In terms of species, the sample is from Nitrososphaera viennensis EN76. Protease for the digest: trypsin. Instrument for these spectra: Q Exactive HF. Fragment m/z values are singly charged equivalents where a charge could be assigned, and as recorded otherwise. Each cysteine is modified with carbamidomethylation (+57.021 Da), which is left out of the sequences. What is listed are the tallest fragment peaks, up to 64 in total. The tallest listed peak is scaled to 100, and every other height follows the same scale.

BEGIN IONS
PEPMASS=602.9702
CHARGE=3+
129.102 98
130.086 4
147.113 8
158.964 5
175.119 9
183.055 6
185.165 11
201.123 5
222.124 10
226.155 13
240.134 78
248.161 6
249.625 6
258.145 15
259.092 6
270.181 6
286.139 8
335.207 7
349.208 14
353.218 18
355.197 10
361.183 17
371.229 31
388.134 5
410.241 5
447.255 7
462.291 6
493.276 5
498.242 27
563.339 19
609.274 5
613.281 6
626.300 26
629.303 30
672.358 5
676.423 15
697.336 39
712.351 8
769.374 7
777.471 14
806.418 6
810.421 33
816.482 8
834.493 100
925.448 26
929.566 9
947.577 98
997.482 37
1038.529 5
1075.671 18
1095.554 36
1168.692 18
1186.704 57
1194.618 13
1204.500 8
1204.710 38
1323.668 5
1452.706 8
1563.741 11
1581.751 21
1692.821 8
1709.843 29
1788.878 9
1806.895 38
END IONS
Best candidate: PKEEEVGLDLAQHGER (confidence 0.99)
Modifications: none
Elemental formula: C76H123N23O28
Share of listed intensity explained: 37%
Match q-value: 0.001
Protein's organism: Nitrososphaera viennensis
Annotation:
mz,ion
175.119,y1
226.155,b2
249.625,y4(2+)
270.181,internal VGL
286.139,internal EVG
355.197,b3
361.183,y3
388.134,internal EEE
498.242,y4
609.274,y5-17
613.281,b5
626.300,y5
697.336,y6
712.351,b6
769.374,b7
810.421,y7
925.448,y8
997.482,b9
1038.529,y9
1095.554,y10
1194.618,y11
1323.668,y12
1452.706,y13
1563.741,y14-18
1581.751,y14
1692.821,y15-17
1709.843,y15
1806.895,precursor